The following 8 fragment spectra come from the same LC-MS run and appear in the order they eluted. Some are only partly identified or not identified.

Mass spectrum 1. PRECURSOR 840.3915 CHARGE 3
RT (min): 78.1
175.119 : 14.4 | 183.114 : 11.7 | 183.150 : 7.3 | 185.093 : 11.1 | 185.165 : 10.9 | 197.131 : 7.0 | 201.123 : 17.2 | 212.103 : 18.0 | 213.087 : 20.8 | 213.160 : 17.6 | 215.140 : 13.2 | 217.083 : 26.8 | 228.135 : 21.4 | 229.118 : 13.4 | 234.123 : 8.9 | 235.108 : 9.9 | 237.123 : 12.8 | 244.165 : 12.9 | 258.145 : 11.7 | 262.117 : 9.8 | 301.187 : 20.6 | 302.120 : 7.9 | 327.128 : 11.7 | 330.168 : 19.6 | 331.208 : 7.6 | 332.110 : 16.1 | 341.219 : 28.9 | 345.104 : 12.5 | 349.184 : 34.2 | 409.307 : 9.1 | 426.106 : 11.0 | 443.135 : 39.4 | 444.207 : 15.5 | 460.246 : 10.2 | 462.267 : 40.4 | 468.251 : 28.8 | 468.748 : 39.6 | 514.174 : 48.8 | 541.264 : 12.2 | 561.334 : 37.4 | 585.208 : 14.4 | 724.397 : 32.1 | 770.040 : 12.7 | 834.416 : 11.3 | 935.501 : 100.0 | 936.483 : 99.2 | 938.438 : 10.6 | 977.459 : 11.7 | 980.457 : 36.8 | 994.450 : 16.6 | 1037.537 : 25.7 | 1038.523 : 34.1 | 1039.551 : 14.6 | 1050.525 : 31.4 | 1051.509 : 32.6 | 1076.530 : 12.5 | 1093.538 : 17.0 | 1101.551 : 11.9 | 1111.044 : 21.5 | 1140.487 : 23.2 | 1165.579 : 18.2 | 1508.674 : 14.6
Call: TDLNPDNLQGGDDLDPN(+0.98)YVLSSR [possible, 45%]; or TDLNPDN(+0.98)LQGGDDLDPNYVLSSR [unlikely, 20%]; or TDLNPDNLQ(+0.98)GGDDLDPNYVLSSR [unlikely, 20%]; or TDLNPDNLQGGDDLDPNYVLSSR isolated at M+1 [unlikely, 5%]
Labelled peaks (best match): 175.119 (y1+ +R); 349.184 (y3+ +SS); 462.267 (y4+ +L); 561.334 (y5+ +V); 724.397 (y6+ +Y); 936.483 (y8+ +PN(+0.98)); 468.748 (y8++); 1051.509 (y9+ +D); 1508.674 (y14+); 217.083 (b2+ +TD); 330.168 (b3+ +L); 444.207 (b4+ +N); 541.264 (b5+ +P); 994.450 (b9-NH3+); 327.128 (internal-NPD); 345.104 (internal-GGDD)

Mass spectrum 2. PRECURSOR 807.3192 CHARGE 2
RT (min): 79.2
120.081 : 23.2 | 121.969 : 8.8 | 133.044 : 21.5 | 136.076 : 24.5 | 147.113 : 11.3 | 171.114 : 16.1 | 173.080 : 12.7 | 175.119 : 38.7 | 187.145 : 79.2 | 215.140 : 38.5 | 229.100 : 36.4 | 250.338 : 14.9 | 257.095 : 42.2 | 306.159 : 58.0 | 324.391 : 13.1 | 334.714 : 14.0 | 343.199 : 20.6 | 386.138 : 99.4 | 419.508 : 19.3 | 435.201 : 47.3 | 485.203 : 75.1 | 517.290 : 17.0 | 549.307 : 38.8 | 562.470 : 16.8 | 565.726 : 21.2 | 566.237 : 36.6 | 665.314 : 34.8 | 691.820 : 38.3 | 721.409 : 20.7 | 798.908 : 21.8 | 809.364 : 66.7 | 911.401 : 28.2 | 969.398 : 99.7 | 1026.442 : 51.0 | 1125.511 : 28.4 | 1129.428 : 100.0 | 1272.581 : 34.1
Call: C(+39.99)IEVC(+57.02)C(+57.02)GSVMEMR [likely, 75%]; or none of these [unlikely, 25%]
Labelled peaks: 175.119 (y1+ +R); 306.159 (y2+ +M); 435.201 (y3+ +E); 566.237 (y4+ +M); 665.314 (y5+ +V); 809.364 (y7+ +GS); 969.398 (y8+ +C(+57.02)); 1129.428 (y9+ +C(+57.02)); 257.095 (b2+ +C(+39.99)I); 386.138 (b3+ +E); 485.203 (b4+ +V); 229.100 (a2+); 133.044 (imm(C(cam)))

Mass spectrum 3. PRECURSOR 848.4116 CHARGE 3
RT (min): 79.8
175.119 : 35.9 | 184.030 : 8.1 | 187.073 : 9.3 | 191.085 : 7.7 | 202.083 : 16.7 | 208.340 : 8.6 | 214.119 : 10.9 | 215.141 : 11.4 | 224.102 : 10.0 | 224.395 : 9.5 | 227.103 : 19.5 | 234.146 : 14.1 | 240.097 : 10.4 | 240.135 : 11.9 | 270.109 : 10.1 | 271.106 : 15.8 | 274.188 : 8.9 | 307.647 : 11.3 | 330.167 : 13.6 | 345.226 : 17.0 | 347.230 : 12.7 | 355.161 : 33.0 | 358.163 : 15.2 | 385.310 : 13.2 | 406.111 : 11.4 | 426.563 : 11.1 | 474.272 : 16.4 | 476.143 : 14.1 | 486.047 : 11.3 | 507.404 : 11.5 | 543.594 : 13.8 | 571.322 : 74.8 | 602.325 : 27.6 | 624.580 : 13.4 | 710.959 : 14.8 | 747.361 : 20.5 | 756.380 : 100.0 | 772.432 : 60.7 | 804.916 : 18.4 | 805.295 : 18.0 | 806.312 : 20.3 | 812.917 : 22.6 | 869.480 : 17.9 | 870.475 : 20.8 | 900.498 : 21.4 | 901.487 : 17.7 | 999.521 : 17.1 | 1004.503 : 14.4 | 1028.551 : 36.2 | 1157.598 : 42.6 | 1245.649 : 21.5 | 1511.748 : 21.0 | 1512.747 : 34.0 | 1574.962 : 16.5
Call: AC(+57.02)DELTDILPEQEQQGLQEAVR isolated at M+1 [confident, 99%]
Labelled peaks: 175.119 (y1+ +R); 274.188 (y2+ +V); 345.226 (y3+ +A); 474.272 (y4+ +E); 602.325 (y5+ +Q); 772.432 (y7+ +GL); 900.498 (y8+ +Q); 1028.551 (y9+ +Q); 1157.598 (y10+ +E); 1511.748 (y13+ +PEQ); 756.380 (y13++); 812.917 (y14++ +L); 476.143 (b4+); 805.295 (b7+ +LTD); 747.361 (y13-H2O++); 215.141 (internal-LT); 227.103 (internal-PE); 330.167 (internal-LTD); 355.161 (internal-PEQ); 358.163 (internal-DEL); 1512.747 (y13+ isotope)

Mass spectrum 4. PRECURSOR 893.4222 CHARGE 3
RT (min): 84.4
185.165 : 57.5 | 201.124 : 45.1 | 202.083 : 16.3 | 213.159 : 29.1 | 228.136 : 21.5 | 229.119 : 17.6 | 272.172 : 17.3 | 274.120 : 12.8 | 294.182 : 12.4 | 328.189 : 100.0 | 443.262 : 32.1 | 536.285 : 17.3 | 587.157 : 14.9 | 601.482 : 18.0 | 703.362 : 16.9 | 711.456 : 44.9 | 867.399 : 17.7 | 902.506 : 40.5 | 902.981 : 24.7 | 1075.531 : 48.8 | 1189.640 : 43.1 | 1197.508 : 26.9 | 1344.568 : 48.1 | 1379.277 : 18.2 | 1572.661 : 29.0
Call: GGLDWC(+57.02)NAGWLSDGSVQ(+0.98)YPITKPR [likely, 65%]; or GGLDWC(+57.02)N(+0.98)AGWLSDGSVQYPITKPR [unlikely, 15%]; or none of these [unlikely, 20%]
Too few site-determining ions to place the modification firmly.
Labelled peaks (best match): 272.172 (y2+ +PR); 711.456 (y6+); 1189.640 (y10+); 902.981 (y16++); 1075.531 (y19++ +C(+57.02)NA); 228.136 (b3+ +GGL)

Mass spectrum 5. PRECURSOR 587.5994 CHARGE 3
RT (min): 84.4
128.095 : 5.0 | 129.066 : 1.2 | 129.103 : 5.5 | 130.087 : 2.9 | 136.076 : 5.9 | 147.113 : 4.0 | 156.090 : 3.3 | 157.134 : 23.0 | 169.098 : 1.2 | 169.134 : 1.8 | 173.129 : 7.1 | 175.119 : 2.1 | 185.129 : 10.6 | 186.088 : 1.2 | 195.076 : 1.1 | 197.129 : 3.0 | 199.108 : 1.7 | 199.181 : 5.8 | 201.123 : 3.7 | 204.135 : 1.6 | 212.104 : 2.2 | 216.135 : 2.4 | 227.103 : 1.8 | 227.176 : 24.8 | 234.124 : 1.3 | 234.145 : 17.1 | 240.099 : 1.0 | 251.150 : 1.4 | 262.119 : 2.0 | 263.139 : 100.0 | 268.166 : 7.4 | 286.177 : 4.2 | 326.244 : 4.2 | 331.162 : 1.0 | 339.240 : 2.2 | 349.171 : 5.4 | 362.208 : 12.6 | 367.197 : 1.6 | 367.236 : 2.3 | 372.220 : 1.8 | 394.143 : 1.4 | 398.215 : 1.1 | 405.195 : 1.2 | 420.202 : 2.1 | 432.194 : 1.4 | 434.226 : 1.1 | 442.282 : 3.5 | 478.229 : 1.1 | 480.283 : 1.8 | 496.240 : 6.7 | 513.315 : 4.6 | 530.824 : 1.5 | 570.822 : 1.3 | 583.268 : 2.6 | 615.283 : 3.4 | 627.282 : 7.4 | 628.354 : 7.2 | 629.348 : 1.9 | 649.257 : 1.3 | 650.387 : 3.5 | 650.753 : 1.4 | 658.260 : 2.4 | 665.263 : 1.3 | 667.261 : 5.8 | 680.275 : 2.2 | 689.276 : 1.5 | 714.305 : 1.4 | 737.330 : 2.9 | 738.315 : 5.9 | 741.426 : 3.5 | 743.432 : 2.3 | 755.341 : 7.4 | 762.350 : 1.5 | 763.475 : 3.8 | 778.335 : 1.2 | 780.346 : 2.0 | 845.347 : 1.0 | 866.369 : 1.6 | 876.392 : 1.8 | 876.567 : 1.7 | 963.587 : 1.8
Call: MAAEEHTLQDTGQDSK [unlikely, 30%]; or KDSGDYTITAEN(+0.98)SSGSK [unlikely, 15%]; or none of these [possible, 55%]
Different peptides fit this precursor.
Labelled peaks (best match): 147.113 (y1+ +K); 234.145 (y2+ +S); 349.171 (y3+ +D); 496.240 (y9++); 615.283 (y11++ +HT); 129.103 (y1-H2O+); 130.087 (y1-NH3+); 216.135 (y2-H2O+); 331.162 (y3-H2O+)

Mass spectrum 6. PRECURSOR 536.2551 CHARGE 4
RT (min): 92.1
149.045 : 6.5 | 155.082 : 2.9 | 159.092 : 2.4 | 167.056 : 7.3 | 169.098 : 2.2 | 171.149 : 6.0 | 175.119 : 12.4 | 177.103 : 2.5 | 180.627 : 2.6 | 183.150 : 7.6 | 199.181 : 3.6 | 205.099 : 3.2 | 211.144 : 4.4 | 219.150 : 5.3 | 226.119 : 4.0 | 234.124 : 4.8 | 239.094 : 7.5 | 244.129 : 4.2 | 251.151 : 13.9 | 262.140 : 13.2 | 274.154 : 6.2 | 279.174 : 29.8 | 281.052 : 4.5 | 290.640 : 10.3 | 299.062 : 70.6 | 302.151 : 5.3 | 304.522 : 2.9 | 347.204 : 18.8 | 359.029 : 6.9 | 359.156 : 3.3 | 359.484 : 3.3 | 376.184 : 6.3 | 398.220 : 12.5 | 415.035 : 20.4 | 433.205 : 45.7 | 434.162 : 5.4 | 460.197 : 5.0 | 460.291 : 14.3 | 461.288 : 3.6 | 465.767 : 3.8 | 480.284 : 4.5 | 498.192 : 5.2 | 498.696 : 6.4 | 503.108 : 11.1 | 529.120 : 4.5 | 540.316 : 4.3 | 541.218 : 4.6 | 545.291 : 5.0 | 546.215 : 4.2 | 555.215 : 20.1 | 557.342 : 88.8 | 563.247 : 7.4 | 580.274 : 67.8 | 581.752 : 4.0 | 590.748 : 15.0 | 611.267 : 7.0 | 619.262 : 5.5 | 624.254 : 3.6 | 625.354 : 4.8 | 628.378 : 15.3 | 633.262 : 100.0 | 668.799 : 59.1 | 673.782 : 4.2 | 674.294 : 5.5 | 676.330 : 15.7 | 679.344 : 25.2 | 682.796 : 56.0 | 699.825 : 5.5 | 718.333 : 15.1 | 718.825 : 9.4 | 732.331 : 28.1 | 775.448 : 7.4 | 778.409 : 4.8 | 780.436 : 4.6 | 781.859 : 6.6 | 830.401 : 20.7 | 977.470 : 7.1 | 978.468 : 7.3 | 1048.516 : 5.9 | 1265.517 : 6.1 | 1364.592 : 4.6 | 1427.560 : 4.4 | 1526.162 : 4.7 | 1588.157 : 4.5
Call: GMSLNLEPDNVGVVVFGNDK with a calcium ion in place of two protons (+37.947 Da) (unlocalised) [possible, 40%]; or none of these [possible, 60%]
Labelled peaks: 262.140 (y2+ +DK); 376.184 (y3+ +N); 433.205 (y4+ +G); 580.274 (y5+ +F); 290.640 (y5++); 679.344 (y6+ +V); 778.409 (y7+ +V); 977.470 (y18++); 1265.517 (b12+); 1364.592 (b13+ +V); 244.129 (y2-H2O+); 359.156 (y3-NH3+); 563.247 (y5-NH3+)

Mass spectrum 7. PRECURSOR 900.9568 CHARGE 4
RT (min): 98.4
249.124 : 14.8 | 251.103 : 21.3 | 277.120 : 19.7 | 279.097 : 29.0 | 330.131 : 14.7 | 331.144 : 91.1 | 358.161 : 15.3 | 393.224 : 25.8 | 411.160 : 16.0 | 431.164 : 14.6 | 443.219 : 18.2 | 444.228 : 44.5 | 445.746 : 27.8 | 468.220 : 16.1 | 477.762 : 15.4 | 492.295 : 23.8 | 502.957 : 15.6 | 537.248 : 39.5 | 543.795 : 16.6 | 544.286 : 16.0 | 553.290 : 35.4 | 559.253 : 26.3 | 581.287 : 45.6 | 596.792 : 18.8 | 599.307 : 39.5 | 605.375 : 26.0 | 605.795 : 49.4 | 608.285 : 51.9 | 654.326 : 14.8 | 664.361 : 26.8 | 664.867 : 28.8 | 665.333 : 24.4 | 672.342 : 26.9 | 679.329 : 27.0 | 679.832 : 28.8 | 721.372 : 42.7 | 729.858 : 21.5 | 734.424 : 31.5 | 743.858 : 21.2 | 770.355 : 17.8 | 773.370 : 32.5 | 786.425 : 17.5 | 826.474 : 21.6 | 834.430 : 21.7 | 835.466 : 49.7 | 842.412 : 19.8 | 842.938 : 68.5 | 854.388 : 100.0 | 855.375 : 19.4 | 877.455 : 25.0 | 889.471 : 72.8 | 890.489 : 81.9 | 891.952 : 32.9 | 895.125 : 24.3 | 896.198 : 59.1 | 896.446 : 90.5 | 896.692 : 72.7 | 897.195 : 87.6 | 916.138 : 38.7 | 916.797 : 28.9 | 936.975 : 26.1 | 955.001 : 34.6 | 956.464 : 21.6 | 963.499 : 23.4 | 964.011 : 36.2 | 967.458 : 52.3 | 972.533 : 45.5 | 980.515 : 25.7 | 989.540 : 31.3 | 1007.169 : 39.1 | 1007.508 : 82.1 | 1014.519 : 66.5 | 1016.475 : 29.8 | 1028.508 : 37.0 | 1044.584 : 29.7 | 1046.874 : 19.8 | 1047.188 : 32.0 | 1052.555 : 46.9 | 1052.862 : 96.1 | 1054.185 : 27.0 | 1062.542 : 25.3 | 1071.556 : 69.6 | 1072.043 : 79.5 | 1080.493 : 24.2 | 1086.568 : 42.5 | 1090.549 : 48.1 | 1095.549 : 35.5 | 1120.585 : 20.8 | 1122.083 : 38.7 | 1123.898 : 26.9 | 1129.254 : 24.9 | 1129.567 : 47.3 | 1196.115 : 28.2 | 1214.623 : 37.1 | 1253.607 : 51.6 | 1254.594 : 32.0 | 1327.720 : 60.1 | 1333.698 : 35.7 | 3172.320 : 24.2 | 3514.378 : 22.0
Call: AC(+57.02)VIHGTDLKDFTSEQIDEILQNHTEIVFAR isolated at M+1 [possible, 50%]; or AC(+57.02)VIHGTDLKDFTSEQ(+0.98)IDEILQNHTEIVFAR [possible, 40%]
The extra dalton could be deamidation or an isotope peak.
Labelled peaks (best match): 393.224 (y3+ +FAR); 492.295 (y4+ +V); 605.375 (y5+ +I); 734.424 (y6+ +E); 835.466 (y7+ +T); 972.533 (y8+ +H); 1086.568 (y9+ +N); 543.795 (y9++); 1214.623 (y10+ +Q); 1327.720 (y11+ +L); 664.361 (y11++); 842.938 (y14++ +DEI); 963.499 (y16++ +QI); 1071.556 (y18++ +SE); 1122.083 (y19++ +T); 916.138 (y23+++); 1007.169 (y26+++ +GTD); 1052.862 (y27+++ +H); 1090.549 (y28+++ +I); 331.144 (b3+ +AC(+57.02)V); 444.228 (b4+ +I); 581.287 (b5+ +H); 854.388 (b8+ +GTD); 967.458 (b9+ +L); 1095.549 (b10+ +K); 605.795 (b11++ +D); 679.329 (b12++ +F); 729.858 (b13++ +T); 773.370 (b14++ +S); 1080.493 (b19++); 477.762 (y8-H2O++); 599.307 (y10-NH3++); 834.430 (y14-NH3++); 890.489 (y15-H2O++); 955.001 (y16-NH3++); 1062.542 (y18-H2O++); 596.792 (b11-H2O++); 553.290 (a5+); 896.198 (precursor-H2O++++); 896.446 (precursor-NH3++++); 249.124 (internal-FT); 358.161 (internal-IDE); 411.160 (internal-HGTD); 664.867 (y11++ isotope); 679.832 (b12++ isotope); 896.692 (precursor-NH3++++ isotope); 1007.508 (y26+++ isotope)

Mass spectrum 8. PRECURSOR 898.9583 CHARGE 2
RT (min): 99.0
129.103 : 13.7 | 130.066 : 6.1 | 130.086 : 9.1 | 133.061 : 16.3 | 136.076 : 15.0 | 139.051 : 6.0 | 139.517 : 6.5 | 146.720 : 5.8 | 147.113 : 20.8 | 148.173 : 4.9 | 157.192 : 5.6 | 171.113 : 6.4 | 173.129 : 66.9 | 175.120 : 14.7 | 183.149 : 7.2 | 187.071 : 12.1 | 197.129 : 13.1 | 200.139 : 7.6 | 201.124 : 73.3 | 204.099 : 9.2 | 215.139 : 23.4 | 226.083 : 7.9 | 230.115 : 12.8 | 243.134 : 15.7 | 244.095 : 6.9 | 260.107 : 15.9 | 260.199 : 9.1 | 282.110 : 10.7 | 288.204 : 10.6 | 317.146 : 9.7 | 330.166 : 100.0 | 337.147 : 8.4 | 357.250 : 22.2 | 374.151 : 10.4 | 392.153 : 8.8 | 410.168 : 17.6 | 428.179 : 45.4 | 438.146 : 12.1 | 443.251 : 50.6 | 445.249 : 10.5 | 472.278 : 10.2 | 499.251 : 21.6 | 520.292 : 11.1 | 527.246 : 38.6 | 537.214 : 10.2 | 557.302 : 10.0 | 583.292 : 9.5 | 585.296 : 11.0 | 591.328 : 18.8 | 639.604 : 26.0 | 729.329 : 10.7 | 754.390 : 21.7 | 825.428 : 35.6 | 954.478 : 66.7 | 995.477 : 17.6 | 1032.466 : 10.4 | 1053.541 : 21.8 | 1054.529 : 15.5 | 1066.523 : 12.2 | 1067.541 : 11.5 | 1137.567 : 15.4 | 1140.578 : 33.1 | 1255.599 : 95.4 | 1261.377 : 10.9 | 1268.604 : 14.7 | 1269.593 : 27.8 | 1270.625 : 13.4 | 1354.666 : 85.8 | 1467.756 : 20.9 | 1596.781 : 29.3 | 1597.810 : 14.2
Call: TVEIVDSVEAYATMLR [confident, 99%]
Labelled peaks: 175.120 (y1+ +R); 288.204 (y2+ +L); 520.292 (y4+ +TM); 591.328 (y5+ +A); 754.390 (y6+ +Y); 825.428 (y7+ +A); 954.478 (y8+ +E); 1053.541 (y9+ +V); 1140.578 (y10+ +S); 1255.599 (y11+ +D); 1354.666 (y12+ +V); 1467.756 (y13+ +I); 1596.781 (y14+ +E); 201.124 (b2+ +TV); 330.166 (b3+ +E); 443.251 (b4+ +I); 173.129 (a2+); 215.139 (internal-EI-CO); 243.134 (internal-EI); 136.076 (imm(Y))

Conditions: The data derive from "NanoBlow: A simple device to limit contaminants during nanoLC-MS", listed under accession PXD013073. The sample originates from Mus musculus. Whole mouse brain lysed in SDC, reduced/alkylated, trypsin digested, HLB-SPE cleanup; Easy-nLC 1000 with 7 cm C18-AQ column, 12 or 120 min gradients, Q Exactive positive mode, top-15 DDA HCD. Conditions of this sample: material: brain tryptic digest; dose: 100 ng peptide injected. Enzymatic digestion was performed using trypsin. Setup: Q Exactive, HCD.